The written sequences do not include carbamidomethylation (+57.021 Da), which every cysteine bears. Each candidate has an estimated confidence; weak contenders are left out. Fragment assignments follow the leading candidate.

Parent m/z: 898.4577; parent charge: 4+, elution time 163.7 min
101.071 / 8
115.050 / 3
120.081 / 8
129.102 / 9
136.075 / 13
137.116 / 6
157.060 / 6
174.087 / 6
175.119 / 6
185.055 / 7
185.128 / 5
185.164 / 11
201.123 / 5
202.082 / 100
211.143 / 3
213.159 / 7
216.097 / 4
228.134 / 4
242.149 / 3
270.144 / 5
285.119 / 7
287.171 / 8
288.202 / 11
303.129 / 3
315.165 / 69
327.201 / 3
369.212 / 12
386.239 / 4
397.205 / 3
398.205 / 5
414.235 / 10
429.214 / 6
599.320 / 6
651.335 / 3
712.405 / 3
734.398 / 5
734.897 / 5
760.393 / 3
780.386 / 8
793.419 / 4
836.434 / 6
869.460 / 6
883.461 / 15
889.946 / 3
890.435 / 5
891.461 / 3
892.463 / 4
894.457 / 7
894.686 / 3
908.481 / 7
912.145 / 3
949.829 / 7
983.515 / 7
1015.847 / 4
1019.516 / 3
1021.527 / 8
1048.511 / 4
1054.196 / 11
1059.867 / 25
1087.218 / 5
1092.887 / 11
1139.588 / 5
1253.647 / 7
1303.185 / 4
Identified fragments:
175.119,y1
288.202,y2
780.386,y6
908.481,y7
734.398,y12^2
883.461,y15^2
1139.588,y19^2
1253.647,y21^2
1303.185,y22^2
949.829,y24^3
983.515,y25^3
1021.527,y26^3
1059.867,y27^3
1092.887,y28^3
202.082,b2
315.165,b3
414.235,b4
1015.847,b27^3
891.461,y7-17
185.055,b2-17
397.205,b4-17
174.087,a2
287.171,a3
386.239,a4
185.164,int. LV-28
211.143,int. PL
213.159,int. LV
216.097,int. NT
228.134,int. NL
242.149,int. LQ
327.201,int. NLV
101.071,immonium Q
120.081,immonium F
136.075,immonium Y
734.897,y12^2 M+1
892.463,y7-17 M+1
What it could be:
#1 SNLVDNTNQVEVLQRDPNSPLYSVKSFEELR	99%
Chemical formula: C155H248N44O54; Mass error: +0.1 ppm; Intensity explained: 74%; Cleavages seen: 16 of 30; Stretches of unproven order: S1-N2, N8-Q9, E11-V12, L13-D16, P17-S19, P20-V24, S26-F27

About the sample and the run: The sample material stems from Homo sapiens. Recorded for this sample: material: prostate tissue (FFPE radical prostatectomy); extract: whole cell protein extract, SAX fractionated; method: Super-SILAC spike-in reference, Q Exactive. Digestion protease: trypsin. How were the ions fragmented? By HCD.